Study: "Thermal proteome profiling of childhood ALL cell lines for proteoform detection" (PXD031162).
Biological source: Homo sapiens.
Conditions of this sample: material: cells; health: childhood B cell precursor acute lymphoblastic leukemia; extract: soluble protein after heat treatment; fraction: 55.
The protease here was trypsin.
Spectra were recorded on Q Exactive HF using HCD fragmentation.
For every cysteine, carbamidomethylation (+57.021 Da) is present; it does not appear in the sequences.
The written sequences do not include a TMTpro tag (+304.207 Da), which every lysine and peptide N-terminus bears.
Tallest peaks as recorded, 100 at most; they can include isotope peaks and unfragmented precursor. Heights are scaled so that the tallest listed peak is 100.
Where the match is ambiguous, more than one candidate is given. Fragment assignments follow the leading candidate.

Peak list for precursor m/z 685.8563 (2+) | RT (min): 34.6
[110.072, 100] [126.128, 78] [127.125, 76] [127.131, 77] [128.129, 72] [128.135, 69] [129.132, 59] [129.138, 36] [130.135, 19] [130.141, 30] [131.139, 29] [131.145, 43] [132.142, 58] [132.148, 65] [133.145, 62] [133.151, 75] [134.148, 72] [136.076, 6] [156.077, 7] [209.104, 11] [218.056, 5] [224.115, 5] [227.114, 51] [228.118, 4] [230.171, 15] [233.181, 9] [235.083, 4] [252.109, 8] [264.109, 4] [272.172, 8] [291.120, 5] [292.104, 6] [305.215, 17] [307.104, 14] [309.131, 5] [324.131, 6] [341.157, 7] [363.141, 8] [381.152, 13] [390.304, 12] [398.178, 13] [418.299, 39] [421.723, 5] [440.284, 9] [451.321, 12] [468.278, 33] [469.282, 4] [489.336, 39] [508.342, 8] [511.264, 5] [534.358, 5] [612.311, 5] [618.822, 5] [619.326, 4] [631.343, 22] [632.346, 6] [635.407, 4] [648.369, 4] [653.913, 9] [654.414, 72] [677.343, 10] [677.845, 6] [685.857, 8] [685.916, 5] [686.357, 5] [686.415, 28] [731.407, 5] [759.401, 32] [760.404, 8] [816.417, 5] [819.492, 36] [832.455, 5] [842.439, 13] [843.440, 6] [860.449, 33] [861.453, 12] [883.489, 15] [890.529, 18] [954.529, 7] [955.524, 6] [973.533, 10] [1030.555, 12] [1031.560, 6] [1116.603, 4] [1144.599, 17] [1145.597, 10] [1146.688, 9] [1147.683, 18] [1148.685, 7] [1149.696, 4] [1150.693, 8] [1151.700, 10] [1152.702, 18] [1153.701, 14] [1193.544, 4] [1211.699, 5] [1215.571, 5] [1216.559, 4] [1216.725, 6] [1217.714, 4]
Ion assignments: 227.114 y2, 341.157 y3, 398.178 y4, 511.264 y5, 612.311 y6, 468.278 b1, 631.343 b2, 759.401 b3, 860.449 b4, 973.533 b5, 1030.555 b6, 1144.599 b7, 209.104 y2-H2O, 324.131 y3-NH3, 381.152 y4-NH3, 842.439 b4-H2O, 440.284 a1, 731.407 a3, 832.455 a4, 1116.603 a7, 677.343 precursor-NH3 2+, 685.857 precursor 2+, 224.115 internal-NH-CO, 252.109 internal-NH, 309.131 internal-GNH, 110.072 imm H, 136.076 imm Y, 305.215 intact tag, 126.128 reporter, 127.125 reporter, 127.131 reporter, 128.129 reporter, 128.135 reporter, 129.132 reporter, 129.138 reporter, 130.135 reporter, 130.141 reporter, 131.139 reporter, 131.145 reporter, 132.142 reporter, 132.148 reporter, 133.145 reporter, 133.151 reporter, 134.148 reporter, 228.118 y2 13C, 469.282 b1 13C, 632.346 b2 13C, 677.845 precursor-NH3 2+ 13C, 686.357 precursor 2+ 13C, 760.404 b3 13C, 843.440 b4-H2O 13C, 861.453 b4 13C, 1031.560 b6 13C, 1145.597 b7 13C
First choice: YYQTIGNHA
Reliability: 0.99
Modifications: only the fixed ones
Error: +2.1 ppm
Backbone bonds with an ion: 7 of 8
Protein match: 26S proteasome non-ATPase regulatory subunit 13 (PSMD13, Q9UNM6)
Neutral mass: 1369.698 Da
Peptide ends: one end was not made by the enzyme